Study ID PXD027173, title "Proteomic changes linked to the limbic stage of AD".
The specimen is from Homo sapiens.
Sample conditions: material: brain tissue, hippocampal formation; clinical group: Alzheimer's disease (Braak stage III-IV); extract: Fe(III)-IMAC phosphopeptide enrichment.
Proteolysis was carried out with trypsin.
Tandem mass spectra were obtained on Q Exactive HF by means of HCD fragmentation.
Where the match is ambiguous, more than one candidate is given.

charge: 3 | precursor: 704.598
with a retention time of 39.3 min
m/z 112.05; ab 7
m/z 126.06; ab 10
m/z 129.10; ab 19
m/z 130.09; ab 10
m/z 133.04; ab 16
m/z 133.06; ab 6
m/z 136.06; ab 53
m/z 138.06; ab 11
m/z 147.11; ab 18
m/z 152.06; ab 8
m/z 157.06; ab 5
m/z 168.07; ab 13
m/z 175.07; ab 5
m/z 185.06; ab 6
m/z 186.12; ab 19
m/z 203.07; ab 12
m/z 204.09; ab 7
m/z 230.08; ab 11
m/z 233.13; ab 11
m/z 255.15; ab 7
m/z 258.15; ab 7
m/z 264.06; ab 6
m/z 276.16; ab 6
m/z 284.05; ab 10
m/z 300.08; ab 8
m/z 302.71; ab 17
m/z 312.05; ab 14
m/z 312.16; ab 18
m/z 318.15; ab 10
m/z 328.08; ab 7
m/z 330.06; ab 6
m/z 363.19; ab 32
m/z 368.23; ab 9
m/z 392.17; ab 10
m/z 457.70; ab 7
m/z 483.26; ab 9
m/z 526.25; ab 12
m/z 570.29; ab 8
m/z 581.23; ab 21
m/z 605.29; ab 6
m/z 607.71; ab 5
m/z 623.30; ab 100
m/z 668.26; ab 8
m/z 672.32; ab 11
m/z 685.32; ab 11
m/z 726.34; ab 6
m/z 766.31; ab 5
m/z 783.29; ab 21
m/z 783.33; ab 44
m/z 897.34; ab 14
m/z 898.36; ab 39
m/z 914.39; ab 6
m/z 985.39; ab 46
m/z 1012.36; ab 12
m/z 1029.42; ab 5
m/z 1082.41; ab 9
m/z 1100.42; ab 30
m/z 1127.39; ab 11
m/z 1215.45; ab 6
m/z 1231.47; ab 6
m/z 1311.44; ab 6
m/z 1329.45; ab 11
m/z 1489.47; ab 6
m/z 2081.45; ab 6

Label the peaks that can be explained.
147.11 -> y1 +K; 276.16 -> y2 +E; 363.19 -> y3 +S; 526.25 -> y4 +Y; 623.30 -> y5 +P; 312.16 -> y5++; 783.33 -> y6 +C[+57.0215]; 392.17 -> y6++; 898.36 -> y7 +D; 985.39 -> y8 +S; 1100.42 -> y9 +D; 1215.45 -> y10 +D; 186.12 -> b2 +KG; 581.23 -> b5 +S[+79.9663]LD; 668.26 -> b6 +S; 783.29 -> b7 +D; 897.34 -> b8 +N; 1012.36 -> b9 +D; 1127.39 -> b10 +D; 607.71 -> b11++ +S; 1329.45 -> b12 +D; 1489.47 -> b13 +C[+57.0215]; 129.10 -> y1-H2O; 130.09 -> y1-NH3; 258.15 -> y2-H2O; 605.29 -> y5-H2O; 766.31 -> y6-NH3; 1082.41 -> y9-H2O; 255.15 -> b3-H3PO4; 368.23 -> b4-H3PO4; 483.26 -> b5-H3PO4; 570.29 -> b6-H3PO4; 685.32 -> b7-H3PO4; 914.39 -> b9-H3PO4; 457.70 -> b9-H3PO4++; 1029.42 -> b10-H3PO4; 1231.47 -> b12-H3PO4; 1311.44 -> b12-H2O; 175.07 -> DS-CO internal; 185.06 -> DS-H2O internal; 203.07 -> DS internal; 230.08 -> DN internal; 133.04 -> imm(C(cam))

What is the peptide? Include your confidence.
KGS[+79.9663]LDSDNDDSDC[+57.0215]PYSEK - 0.99

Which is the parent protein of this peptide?
Electrogenic sodium bicarbonate cotransporter 1 (SLC4A4, Q9Y6R1), residues 1024 to 1041.

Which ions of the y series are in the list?
y1, y2, y3, y4, y5, y6, y7, y8, y9 and y10.